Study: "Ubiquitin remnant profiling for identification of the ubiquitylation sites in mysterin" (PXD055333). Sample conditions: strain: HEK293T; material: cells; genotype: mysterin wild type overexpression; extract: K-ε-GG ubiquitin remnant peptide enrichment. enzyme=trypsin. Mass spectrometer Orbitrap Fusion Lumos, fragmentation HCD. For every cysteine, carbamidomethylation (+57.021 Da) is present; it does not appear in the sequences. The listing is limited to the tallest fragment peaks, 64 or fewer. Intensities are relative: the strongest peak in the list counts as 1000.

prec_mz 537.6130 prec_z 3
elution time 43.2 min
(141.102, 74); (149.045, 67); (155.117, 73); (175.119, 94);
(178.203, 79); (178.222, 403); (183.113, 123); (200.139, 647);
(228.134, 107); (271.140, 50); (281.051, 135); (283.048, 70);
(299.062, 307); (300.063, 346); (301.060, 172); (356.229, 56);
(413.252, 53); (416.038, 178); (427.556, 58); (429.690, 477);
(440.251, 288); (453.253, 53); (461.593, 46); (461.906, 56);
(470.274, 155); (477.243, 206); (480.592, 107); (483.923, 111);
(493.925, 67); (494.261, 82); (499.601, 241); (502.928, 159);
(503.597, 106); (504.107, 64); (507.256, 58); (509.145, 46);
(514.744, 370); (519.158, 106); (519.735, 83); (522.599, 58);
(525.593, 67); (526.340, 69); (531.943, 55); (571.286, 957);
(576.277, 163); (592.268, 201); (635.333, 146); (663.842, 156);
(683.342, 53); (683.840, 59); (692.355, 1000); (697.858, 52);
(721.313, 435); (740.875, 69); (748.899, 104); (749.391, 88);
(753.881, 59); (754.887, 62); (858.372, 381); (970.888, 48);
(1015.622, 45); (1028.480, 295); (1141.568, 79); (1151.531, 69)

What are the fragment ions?
  175.119 y1
  200.139 a2
  228.134 b2
  356.229 int(LK(+114.04))
  413.252 int(K(+114.04)LG)
  429.690 y7 2+
  461.906 y11 3+
  470.274 b3
  477.243 y4
  499.601 y12 3+
  514.744 y9 2+
  526.340 int(LK(+114.04)LG)
  531.943 p-NH3 3+
  571.286 y10 2+
  592.268 y5
  683.840 y11-NH3 2+
  692.355 y11 2+
  721.313 y6
  748.899 y12 2+
  858.372 y7
  1028.480 y9
  1141.568 y10

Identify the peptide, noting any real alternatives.
  NLK(+114.04)LGIHEDSTNR, probability 99%